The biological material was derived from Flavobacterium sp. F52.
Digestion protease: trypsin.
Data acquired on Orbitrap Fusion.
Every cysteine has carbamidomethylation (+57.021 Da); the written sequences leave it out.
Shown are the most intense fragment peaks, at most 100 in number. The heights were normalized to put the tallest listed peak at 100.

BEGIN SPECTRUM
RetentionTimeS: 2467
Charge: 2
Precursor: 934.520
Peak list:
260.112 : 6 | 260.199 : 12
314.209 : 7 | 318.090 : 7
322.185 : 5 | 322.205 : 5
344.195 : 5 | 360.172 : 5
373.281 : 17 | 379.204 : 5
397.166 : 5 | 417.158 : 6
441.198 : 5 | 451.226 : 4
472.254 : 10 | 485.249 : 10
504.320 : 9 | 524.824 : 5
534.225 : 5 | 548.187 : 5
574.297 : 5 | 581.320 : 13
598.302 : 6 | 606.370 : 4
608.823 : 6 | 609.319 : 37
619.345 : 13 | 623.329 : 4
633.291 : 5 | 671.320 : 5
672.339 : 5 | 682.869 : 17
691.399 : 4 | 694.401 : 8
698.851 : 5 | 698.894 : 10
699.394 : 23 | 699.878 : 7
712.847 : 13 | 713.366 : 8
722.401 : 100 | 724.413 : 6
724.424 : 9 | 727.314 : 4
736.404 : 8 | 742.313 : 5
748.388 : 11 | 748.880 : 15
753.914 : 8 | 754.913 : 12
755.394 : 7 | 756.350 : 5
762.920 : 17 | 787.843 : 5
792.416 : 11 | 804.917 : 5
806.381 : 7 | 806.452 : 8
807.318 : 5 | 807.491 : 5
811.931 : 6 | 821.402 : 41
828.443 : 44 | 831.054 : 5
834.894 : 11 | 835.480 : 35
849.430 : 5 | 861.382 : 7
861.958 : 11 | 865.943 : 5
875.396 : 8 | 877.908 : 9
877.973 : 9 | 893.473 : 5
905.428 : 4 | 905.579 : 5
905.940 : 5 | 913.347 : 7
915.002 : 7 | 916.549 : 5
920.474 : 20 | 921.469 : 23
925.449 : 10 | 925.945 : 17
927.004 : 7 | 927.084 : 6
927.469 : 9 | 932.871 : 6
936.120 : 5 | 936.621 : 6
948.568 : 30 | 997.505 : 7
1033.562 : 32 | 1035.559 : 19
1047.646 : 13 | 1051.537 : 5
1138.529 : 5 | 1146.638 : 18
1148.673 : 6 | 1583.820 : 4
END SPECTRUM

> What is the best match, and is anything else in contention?
IVMQHLLIVSDDMIIK (confidence 0.99)

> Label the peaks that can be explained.
260.199 = y2 | 318.090 = internal-SDD | 344.195 = b3 | 373.281 = y3 | 397.166 = internal-MQH | 417.158 = internal-VSDD | 472.254 = b4 | 504.320 = y4 | 581.320 = a5 | 609.319 = b5 | 619.345 = y5 | 682.869 = b12++ | 694.401 = a6 | 698.894 = y12++ | 722.401 = b6 | 748.388 = b13++ | 753.914 = y13-H2O++ | 762.920 = y13++ | 804.917 = b14++ | 807.491 = a7 | 821.402 = y7 | 828.443 = y14++ | 835.480 = b7 | 877.973 = y15++ | 920.474 = y8 | 921.469 = y8 isotope | 948.568 = b8 | 1033.562 = y9 | 1047.646 = b9 | 1146.638 = y10

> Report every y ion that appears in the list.
y2, y3, y4, y5, y7, y8, y9, y10, y12, y13, y14 and y15.

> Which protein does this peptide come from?
Uncharacterized protein (NU08_4356, A0A444VSJ0, Flavobacterium anhuiense), residues 82 to 97 (other genes whose proteins hold it: 1).

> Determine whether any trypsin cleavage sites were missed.
Missed cleavages: none.